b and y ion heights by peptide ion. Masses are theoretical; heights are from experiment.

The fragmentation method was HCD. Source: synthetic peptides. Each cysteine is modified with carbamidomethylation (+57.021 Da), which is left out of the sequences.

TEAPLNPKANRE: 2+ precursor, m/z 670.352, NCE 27
'148.060','1' <y1>
'231.098','24' <b2>
'302.135','14' <b3>
'399.187','4' <b4>
'414.720','4' <y7 2+>
'418.204','2' <y3>
'489.242','6' <y4>
'512.271','3' <b5>
'519.788','100' <y9 2+>
'555.307','67' <y10 2+>
'596.825','5' <b11 2+>
'617.337','2' <y5>
'619.828','5' <y11 2+>
'626.314','7' <b6>
'714.389','48' <y6>
'828.432','16' <y7>
'941.516','7' <y8>
'1038.569','33' <y9>
'1109.606','13' <y10>

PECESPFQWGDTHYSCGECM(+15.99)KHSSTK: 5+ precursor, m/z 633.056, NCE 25
'147.113','3' <y1>
'227.103','3' <b2>
'248.160','1' <y2>
'335.193','2' <y3>
'387.133','3' <b3>
'422.225','3' <y4>
'497.726','3' <y8 2+>
'516.176','8' <b4>
'559.283','4' <y5>
'590.758','2' <y10 2+>
'603.208','57' <b5>
'610.252','14' <y15 3+>
'648.594','4' <y16 3+>
'667.601','52' <y17 3+>
'700.261','15' <b6>
'714.289','6' <y12 2+>
'729.628','100' <y18 3+>
'772.314','22' <y19 3+>
'795.821','6' <y13 2+>
'821.337','5' <y20 3+>
'847.329','18' <b7>
'864.350','6' <y14 2+>
'914.874','4' <y15 2+>
'975.388','12' <b8>
'1000.898','5' <y17 2+>
'1093.938','2' <y18 2+>

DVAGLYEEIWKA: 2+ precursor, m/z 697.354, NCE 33
'215.103','100' <b2>
'218.150','42' <y2>
'286.140','24' <b3>
'343.161','46' <b4>
'404.229','36' <y3>
'456.245','11' <b5>
'469.735','2' <y7 2+>
'517.313','10' <y4>
'526.277','1' <y8 2+>
'590.306','1' <y10 2+>
'619.309','2' <b6>
'646.356','10' <y5>
'775.398','15' <y6>
'877.394','4' <b8>
'938.462','33' <y7>
'990.478','1' <b9>
'1051.546','6' <y8>
'1108.567','23' <y9>
'1176.557','1' <b10>
'1179.604','23' <y10>

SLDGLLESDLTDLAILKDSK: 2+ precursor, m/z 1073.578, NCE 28
'147.113','6' <y1>
'201.123','16' <b2>
'234.145','68' <y2>
'316.150','13' <b3>
'349.172','52' <y3>
'373.172','42' <b4>
'477.267','68' <y4>
'486.256','66' <b5>
'590.351','100' <y5>
'599.340','37' <b6>
'703.435','47' <y6>
'709.891','8' <y13 2+>
'728.383','34' <b7>
'774.472','40' <y7>
'815.415','13' <b8>
'830.954','51' <y15 2+>
'887.556','75' <y8>
'916.007','86' <y17 2+>
'930.441','23' <b9>
'957.009','2' <b18 2+>
'973.520','63' <y18 2+>
'1000.525','4' <b19 2+>
'1002.583','34' <y9>
'1030.062','2' <y19 2+>
'1043.526','17' <b10>
'1103.631','57' <y10>
'1144.573','6' <b11>
'1216.715','43' <y11>
'1259.600','20' <b12>
'1331.742','39' <y12>
'1372.684','6' <b13>
'1418.774','92' <y13>
'1443.721','12' <b14>
'1547.816','69' <y14>
'1556.805','7' <b15>
'1660.900','43' <y15>
'1669.889','2' <b16>
'1913.011','8' <b18>

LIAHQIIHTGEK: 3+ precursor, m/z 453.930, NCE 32
'147.113','100' <y1>
'227.175','49' <b2>
'333.177','20' <y3>
'434.225','61' <y4>
'531.788','96' <y9 2+>
'563.330','44' <b5>
'567.307','97' <y10 2+>
'571.283','57' <y5>
'623.849','43' <y11 2+>
'676.414','29' <b6>
'684.367','52' <y6>
'797.452','51' <y7>
'925.510','71' <y8>

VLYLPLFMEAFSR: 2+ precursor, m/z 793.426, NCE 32
'175.119','4' <y1>
'213.160','37' <b2>
'376.223','25' <b3>
'480.257','5' <y4>
'489.307','1' <b4>
'549.276','9' <y9 2+>
'609.299','2' <y5>
'740.340','6' <y6>
'887.408','14' <y7>
'1000.492','7' <y8>
'1097.545','100' <y9>
'1210.629','10' <y10>
'1373.692','13' <y11>

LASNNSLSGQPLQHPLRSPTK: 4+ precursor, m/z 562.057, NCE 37
'147.113','14' <y1>
'185.128','32' <b2>
'248.160','2' <y2>
'272.160','4' <b3>
'345.213','8' <y3>
'386.203','8' <b4>
'399.745','9' <y7 2+>
'425.251','9' <y11 3+>
'432.245','8' <y4>
'468.275','14' <y8 2+>
'500.246','11' <b5>
'532.304','8' <y9 2+>
'587.278','18' <b6>
'588.846','10' <y10 2+>
'637.372','100' <y11 2+>
'700.362','3' <b7>
'700.371','3' <b20 3+>
'701.430','5' <y6>
'729.912','13' <y13 2+>
'773.428','36' <y14 2+>
'798.483','76' <y7>
'829.970','4' <y15 2+>
'873.487','2' <y16 2+>
'930.508','1' <y17 2+>
'935.542','29' <y8>
'1063.601','9' <y9>
'1176.685','3' <y10>
'1273.738','10' <y11>